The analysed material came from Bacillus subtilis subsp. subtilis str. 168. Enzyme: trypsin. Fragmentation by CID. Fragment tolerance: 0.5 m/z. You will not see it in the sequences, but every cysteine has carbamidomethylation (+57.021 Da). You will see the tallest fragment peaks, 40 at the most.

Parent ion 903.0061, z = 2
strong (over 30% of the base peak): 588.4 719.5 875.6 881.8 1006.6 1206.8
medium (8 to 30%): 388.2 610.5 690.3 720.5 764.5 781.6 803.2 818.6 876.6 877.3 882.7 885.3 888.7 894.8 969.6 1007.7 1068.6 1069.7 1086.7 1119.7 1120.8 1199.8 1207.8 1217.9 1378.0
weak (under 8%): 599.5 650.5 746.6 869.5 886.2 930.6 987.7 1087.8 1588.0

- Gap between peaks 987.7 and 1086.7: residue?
  The spacing of 99.0 matches valine (V), whose residue mass is 99.1.

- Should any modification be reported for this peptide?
  Yes. To be listed: carbamylation on K5.

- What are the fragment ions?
  388.2 (y4) | 588.4 (y6) | 719.5 (y7) | 818.6 (y8) | 875.6 (y9) | 1006.6 (y10) | 1119.7 (y11) | 1206.8 (y12) | 1378.0 (y13) | 803.2 (y15^2) | 599.5 (b5) | 930.6 (b8) | 987.7 (b9) | 1086.7 (b10) | 1217.9 (b11) | 781.6 (b7-H2O) | 969.6 (b9-H2O) | 1068.6 (b10-H2O) | 1199.8 (b11-H2O) | 720.5 (y7 isotope) | 876.6 (y9 isotope) | 1007.7 (y10 isotope) | 1069.7 (b10-H2O isotope) | 1087.8 (b10 isotope) | 1120.8 (y11 isotope) | 1207.8 (y12 isotope)

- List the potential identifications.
  1. TVNLK(carb)SIMGVMSLGIAK 90%